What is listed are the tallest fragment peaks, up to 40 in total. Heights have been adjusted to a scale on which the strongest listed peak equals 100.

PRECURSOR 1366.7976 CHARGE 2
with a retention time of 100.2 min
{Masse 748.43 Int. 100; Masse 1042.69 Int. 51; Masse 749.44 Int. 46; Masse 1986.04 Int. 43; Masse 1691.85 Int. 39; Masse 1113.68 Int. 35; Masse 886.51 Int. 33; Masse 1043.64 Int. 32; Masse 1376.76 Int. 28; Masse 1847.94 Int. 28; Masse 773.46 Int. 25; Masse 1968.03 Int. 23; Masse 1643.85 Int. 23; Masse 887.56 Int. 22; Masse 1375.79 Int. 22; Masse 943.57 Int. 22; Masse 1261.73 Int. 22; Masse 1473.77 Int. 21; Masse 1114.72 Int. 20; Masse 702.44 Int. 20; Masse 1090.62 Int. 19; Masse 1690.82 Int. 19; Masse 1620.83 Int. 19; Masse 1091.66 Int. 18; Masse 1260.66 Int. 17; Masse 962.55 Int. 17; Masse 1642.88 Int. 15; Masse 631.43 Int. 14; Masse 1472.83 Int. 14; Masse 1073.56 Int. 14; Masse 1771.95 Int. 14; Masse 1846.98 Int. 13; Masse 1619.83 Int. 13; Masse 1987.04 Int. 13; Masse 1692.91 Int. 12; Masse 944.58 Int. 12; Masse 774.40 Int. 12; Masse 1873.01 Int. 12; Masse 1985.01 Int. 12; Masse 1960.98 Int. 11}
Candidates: {"[+304.2071]-LNVAALGVAFDPAVQTLPEAK[+304.2071]": "99%"}
Modifications: a TMTpro tag on the N-terminus and a TMTpro tag on K21 | Formula: C113[13C]14H208N26[15N]4O35 | Monoisotopic mass: 2731.5769 Da | Mass error: +1.4 ppm | Cleavages seen: 11 of 20 | Precursor neutral mass: 2731.581 Da | Order not shown by the fragments: L1-V3, F10-D11, P12-V14, T16-L17, P18-K21
Fragment ions:
{Masse 748.43 Int. 100 y4+; Masse 1042.69 Int. 51 b8+; Masse 749.44 Int. 46 y4+ isotope; Masse 1986.04 Int. 43 n/a; Masse 1691.85 Int. 39 n/a; Masse 1113.68 Int. 35 b9+; Masse 886.51 Int. 33 b6+; Masse 1043.64 Int. 32 b8+ isotope; Masse 1376.76 Int. 28 n/a; Masse 1847.94 Int. 28 n/a; Masse 773.46 Int. 25 b5+; Masse 1968.03 Int. 23 b17-NH3+; Masse 1643.85 Int. 23 n/a; Masse 887.56 Int. 22 b6+ isotope; Masse 1375.79 Int. 22 b11+; Masse 943.57 Int. 22 b7+; Masse 1261.73 Int. 22 n/a; Masse 1473.77 Int. 21 n/a; Masse 1114.72 Int. 20 b9+ isotope; Masse 702.44 Int. 20 b4+; Masse 1090.62 Int. 19 y7+; Masse 1690.82 Int. 19 y13+; Masse 1620.83 Int. 19 n/a; Masse 1091.66 Int. 18 n/a; Masse 1260.66 Int. 17 y9+ or b10+; Masse 962.55 Int. 17 y6+; Masse 1642.88 Int. 15 b14+; Masse 631.43 Int. 14 b3+; Masse 1472.83 Int. 14 y11+ or b12+; Masse 1073.56 Int. 14 y7-NH3+; Masse 1771.95 Int. 14 y14-H2O+; Masse 1846.98 Int. 13 y15+; Masse 1619.83 Int. 13 y12+; Masse 1987.04 Int. 13 n/a; Masse 1692.91 Int. 12 n/a; Masse 944.58 Int. 12 n/a; Masse 774.40 Int. 12 b5+ isotope; Masse 1873.01 Int. 12 n/a; Masse 1985.01 Int. 12 b17+; Masse 1960.98 Int. 11 n/a}

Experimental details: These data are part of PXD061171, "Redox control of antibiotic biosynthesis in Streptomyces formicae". Source organism: Streptomyces formicae. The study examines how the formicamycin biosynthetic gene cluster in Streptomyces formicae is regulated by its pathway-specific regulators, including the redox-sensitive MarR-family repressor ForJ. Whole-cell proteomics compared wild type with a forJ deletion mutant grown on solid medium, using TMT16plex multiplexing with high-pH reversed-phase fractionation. The protease used was trypsin. Instrument: Orbitrap Eclipse; fragmentation: CID. The fragment scans are low resolution (about ±0.5 m/z).